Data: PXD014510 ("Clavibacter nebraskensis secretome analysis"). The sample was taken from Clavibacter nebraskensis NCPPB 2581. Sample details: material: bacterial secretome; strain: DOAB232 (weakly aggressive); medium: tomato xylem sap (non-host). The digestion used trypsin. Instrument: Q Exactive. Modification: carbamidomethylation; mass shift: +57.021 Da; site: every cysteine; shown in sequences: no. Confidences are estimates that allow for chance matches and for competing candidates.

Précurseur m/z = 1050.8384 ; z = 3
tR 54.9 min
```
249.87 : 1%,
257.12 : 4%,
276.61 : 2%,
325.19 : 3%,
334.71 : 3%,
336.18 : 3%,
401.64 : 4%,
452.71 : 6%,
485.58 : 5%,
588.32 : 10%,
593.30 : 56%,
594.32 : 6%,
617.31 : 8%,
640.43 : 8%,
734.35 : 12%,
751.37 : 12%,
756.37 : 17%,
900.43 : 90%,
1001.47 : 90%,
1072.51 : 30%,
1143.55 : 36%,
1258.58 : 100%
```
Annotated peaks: 257.12 (b3), 325.19 (PLN internal), 588.32 (b6), 593.30 (y5), 734.35 (b7-NH3), 751.37 (b7), 756.37 (y6), 900.43 (y8), 1001.47 (y9), 1072.51 (y10), 1143.55 (y11), 1258.58 (y12)
Peptide: ANALFAYPLNEATGSTTAVDAATGSYPGTYR
Est. probability: 0.90
Also possible: nothing close
Elemental formula: C139H208N36O48 | Calculated mass: 3149.4942 Da | Precursor mass error: -0.3 ppm | Backbone bonds with an ion: 10 of 30 | Measured neutral mass: 3149.493 Da | Order taken from the database: A1-A3, L4-A6, P8-V19, G24-S25, P27-R31